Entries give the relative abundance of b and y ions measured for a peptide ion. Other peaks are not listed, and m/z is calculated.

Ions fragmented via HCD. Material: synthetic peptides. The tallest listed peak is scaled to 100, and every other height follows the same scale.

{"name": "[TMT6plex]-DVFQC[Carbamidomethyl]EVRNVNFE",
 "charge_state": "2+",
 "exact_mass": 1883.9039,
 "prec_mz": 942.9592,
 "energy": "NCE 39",
 "peak_mz": [148.0604, 295.1288, 345.1971, 444.2656, 591.3340, 632.3213, 689.3428, 719.3926, 778.3842, 795.8984, 877.4526, 879.4232, 1006.4952, 1008.4658, 1107.5342, 1294.5845, 1441.6528, 1540.7213],
 "intensity": [5, 6, 100, 27, 21, 8, 4, 17, 4, 5, 11, 9, 3, 15, 6, 4, 3, 8],
 "annotation": ["y1", "y2", "b1", "b2", "b3", "b8(2+)", "b9(2+)", "b4", "y6", "b11(2+)", "y7", "b5", "y8", "b6", "b7", "y10", "y11", "y12"]}

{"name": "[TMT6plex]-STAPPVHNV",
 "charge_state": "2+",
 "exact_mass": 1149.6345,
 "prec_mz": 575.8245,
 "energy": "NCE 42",
 "peak_mz": [232.1292, 317.2022, 369.1881, 418.2499, 460.2636, 489.2870, 586.3398, 662.3621, 683.3926, 782.4610],
 "intensity": [4, 5, 11, 17, 3, 100, 14, 2, 3, 19],
 "annotation": ["y2", "b1", "y3", "b2", "b7(2+)", "b3", "b4", "y6", "b5", "b6"]}

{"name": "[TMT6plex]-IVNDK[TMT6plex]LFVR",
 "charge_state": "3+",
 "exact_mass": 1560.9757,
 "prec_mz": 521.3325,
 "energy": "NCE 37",
 "peak_mz": [175.1190, 274.1874, 343.2543, 421.2558, 442.3227, 446.3025, 503.8160, 514.8289, 534.3398, 556.3656, 560.8375, 571.3709, 610.3716, 644.9051, 671.3926, 694.4393, 891.5977, 1006.6247, 1120.6676, 1219.7361],
 "intensity": [74, 5, 31, 7, 17, 80, 6, 100, 8, 13, 13, 93, 43, 86, 51, 44, 2, 1, 4, 4],
 "annotation": ["y1", "y2", "b1", "y3", "b2", "y5(2+)", "y6(2+)", "b5(2+)", "y4", "b3", "y7(2+)", "b6(2+)", "y8(2+)", "b7(2+)", "b4", "b8(2+)", "y5", "y6", "y7", "y8"]}

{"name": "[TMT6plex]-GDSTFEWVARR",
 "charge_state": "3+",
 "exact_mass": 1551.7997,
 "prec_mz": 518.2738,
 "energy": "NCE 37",
 "peak_mz": [175.1190, 287.1917, 331.2201, 344.2061, 402.2186, 408.7274, 482.2616, 489.2506, 501.3256, 576.3015, 590.2983, 633.8149, 687.4049, 689.8513, 737.3668, 816.4475, 866.4093, 1052.4886],
 "intensity": [100, 4, 5, 36, 27, 9, 8, 20, 15, 36, 83, 6, 18, 20, 41, 10, 77, 12],
 "annotation": ["y1", "b1", "y2", "y5(2+)", "b2", "y6(2+)", "y7(2+)", "b3", "y4", "y9(2+)", "b4", "y10(2+)", "y5", "b10(2+)", "b5", "y6", "b6", "b7"]}

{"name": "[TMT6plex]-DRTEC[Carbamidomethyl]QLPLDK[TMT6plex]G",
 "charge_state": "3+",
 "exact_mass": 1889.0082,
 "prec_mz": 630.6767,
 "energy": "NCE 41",
 "peak_mz": [251.1528, 301.6766, 345.1971, 366.1979, 379.7341, 433.2972, 446.2132, 501.2982, 510.2425, 548.3242, 566.7845, 602.3459, 615.3109, 661.4082, 671.8530, 729.3665, 731.3885, 758.4610, 773.4164, 871.5450, 891.4192, 1019.4778, 1132.5618, 1457.7256],
 "intensity": [3, 2, 8, 11, 6, 61, 18, 3, 62, 40, 21, 4, 7, 36, 3, 10, 8, 100, 4, 9, 13, 29, 11, 8],
 "annotation": ["b2(2+)", "b3(2+)", "b1", "b4(2+)", "y5(2+)", "y2", "b5(2+)", "b2", "b6(2+)", "y3", "b7(2+)", "b3", "b8(2+)", "y4", "b9(2+)", "b10(2+)", "b4", "y5", "y11(2+)", "y6", "b5", "b6", "b7", "b10"]}

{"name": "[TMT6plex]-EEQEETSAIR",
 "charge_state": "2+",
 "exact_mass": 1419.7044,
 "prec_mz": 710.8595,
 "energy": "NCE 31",
 "peak_mz": [175.1190, 288.2030, 359.2128, 488.2554, 547.3198, 616.3140, 676.3624, 745.3566, 805.4050, 874.3992, 933.4636, 975.4468, 1062.5062, 1133.5160, 1246.6001],
 "intensity": [100, 5, 46, 47, 59, 20, 41, 46, 18, 70, 40, 19, 76, 65, 63],
 "annotation": ["y1", "y2", "b1", "b2", "y5", "b3", "y6", "b4", "y7", "b5", "y8", "b6", "y9", "b8", "b9"]}

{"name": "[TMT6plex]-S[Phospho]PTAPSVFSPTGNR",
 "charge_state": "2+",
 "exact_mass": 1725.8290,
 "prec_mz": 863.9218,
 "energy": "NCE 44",
 "peak_mz": [175.1190, 346.1833, 397.1686, 544.2838, 631.3158, 666.3062, 778.3842, 877.4526, 964.4847, 1061.5375, 1132.5746, 1233.6222, 1330.6750],
 "intensity": [100, 19, 65, 35, 21, 6, 15, 5, 9, 51, 12, 7, 26],
 "annotation": ["y1", "y3", "b1", "y5", "y6", "b4", "y7", "y8", "y9", "y10", "y11", "y12", "y13"]}

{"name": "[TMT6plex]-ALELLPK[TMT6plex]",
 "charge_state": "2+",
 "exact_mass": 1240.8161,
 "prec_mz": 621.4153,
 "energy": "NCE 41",
 "peak_mz": [301.2073, 376.2757, 414.2914, 473.3285, 543.3340, 586.4125, 656.4180, 699.4966, 769.5021, 828.5392, 941.6233],
 "intensity": [31, 17, 17, 100, 55, 16, 51, 9, 35, 6, 2],
 "annotation": ["b1", "y1", "b2", "y2", "b3", "y3", "b4", "y4", "b5", "y5", "y6"]}

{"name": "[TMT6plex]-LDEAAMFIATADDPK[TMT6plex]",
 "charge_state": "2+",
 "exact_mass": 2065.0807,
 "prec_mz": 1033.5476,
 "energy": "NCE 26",
 "peak_mz": [343.2543, 376.2757, 458.2812, 473.3285, 587.3238, 588.3555, 658.3609, 703.3824, 729.3980, 774.4195, 860.4385, 875.4672, 946.5043, 1007.5070, 1059.5884, 1120.5909, 1191.6281, 1206.6567, 1292.6758, 1337.6973, 1478.7399, 1479.7715, 1593.7668],
 "intensity": [2, 2, 7, 100, 4, 12, 4, 2, 5, 2, 6, 4, 6, 7, 3, 7, 4, 2, 1, 1, 4, 2, 10],
 "annotation": ["b1", "y1", "b2", "y2", "b3", "y3", "b4", "y4", "b5", "y5", "b6", "y6", "y7", "b7", "y8", "b8", "b9", "y9", "b10", "y10", "b12", "y12", "b13"]}

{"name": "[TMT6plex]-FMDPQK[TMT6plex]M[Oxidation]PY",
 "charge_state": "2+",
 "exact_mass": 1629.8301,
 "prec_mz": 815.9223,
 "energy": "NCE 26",
 "peak_mz": [279.1339, 377.2386, 426.1693, 508.2791, 603.3413, 623.3060, 676.8590, 725.3854, 848.4174, 1008.5386, 1123.5656, 1205.6753, 1254.6060, 1352.7107],
 "intensity": [3, 6, 1, 7, 13, 100, 31, 2, 3, 54, 4, 2, 3, 1],
 "annotation": ["y2", "b1", "y3", "b2", "b6(2+)", "b3", "b7(2+)", "b8(2+)", "b5", "y6", "y7", "b6", "y8", "b7"]}

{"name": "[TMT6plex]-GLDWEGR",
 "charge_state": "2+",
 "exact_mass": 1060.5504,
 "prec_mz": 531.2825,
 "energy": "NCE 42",
 "peak_mz": [175.1190, 232.1404, 287.1917, 361.1830, 400.2757, 515.3027, 547.2623, 662.2892, 701.3820, 775.3734, 830.4246],
 "intensity": [41, 100, 18, 6, 14, 90, 50, 3, 15, 2, 8],
 "annotation": ["y1", "y2", "b1", "y3", "b2", "b3", "y4", "y5", "b4", "y6", "b5"]}

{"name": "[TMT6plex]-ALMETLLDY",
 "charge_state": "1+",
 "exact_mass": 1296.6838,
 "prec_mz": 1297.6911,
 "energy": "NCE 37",
 "peak_mz": [301.2073, 414.2914, 545.3318, 674.3745, 775.4221, 888.5062, 1001.5903, 1116.6172],
 "intensity": [75, 81, 56, 100, 81, 26, 6, 16],
 "annotation": ["b1", "b2", "b3", "b4", "b5", "b6", "b7", "b8"]}

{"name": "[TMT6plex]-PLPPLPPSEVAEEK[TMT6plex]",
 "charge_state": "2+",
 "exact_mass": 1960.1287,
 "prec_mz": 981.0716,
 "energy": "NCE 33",
 "peak_mz": [327.2230, 376.2757, 440.3070, 505.3183, 537.3598, 607.8270, 634.3609, 705.3980, 747.4966, 761.4218, 804.4664, 933.5090, 1020.5411, 1117.5939, 1214.6466, 1327.7307, 1424.7834, 1521.8362],
 "intensity": [3, 11, 100, 8, 5, 12, 4, 5, 22, 36, 3, 1, 1, 4, 30, 2, 6, 24],
 "annotation": ["b1", "y1", "b2", "y2", "b3", "y9(2+)", "y3", "y4", "b5", "y12(2+)", "y5", "y6", "y7", "y8", "y9", "y10", "y11", "y12"]}

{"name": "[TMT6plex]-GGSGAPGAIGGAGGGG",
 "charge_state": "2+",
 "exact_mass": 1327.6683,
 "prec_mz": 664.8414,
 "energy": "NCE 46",
 "peak_mz": [133.0608, 190.0822, 247.1037, 318.1408, 375.1623, 432.1837, 559.3038, 656.3565, 713.3780, 784.4151, 897.4991, 954.5206, 1011.5421],
 "intensity": [44, 14, 15, 5, 1, 2, 100, 6, 95, 62, 4, 3, 2],
 "annotation": ["y2", "y3", "y4", "y5", "y6", "y7", "b5", "b6", "b7", "b8", "b9", "b10", "b11"]}